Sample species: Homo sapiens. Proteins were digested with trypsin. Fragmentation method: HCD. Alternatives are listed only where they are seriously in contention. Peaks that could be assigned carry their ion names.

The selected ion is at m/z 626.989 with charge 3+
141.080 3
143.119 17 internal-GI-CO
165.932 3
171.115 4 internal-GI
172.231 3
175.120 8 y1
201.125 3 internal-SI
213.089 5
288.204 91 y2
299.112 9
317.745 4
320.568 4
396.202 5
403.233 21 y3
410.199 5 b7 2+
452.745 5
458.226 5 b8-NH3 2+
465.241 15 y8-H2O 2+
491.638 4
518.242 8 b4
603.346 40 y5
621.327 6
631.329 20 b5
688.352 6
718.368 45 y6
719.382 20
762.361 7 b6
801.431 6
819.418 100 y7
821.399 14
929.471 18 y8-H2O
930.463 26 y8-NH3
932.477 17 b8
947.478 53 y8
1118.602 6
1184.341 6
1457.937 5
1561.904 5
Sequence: M(+15.99)KQNLMGIQTDSIDLR
Estimated confidence: 99%
Modified residues: oxidation on M1
Chemical formula: C77H135N23O27S2
Monoisotopic mass: 1877.9339 Da
Explained intensity: 81%
Backbone bonds with an ion: 11 of 15
Organism: Homo sapiens
Observed mass: 1877.945 Da
Order not fixed by the main ion series: M1-N4, S12-I13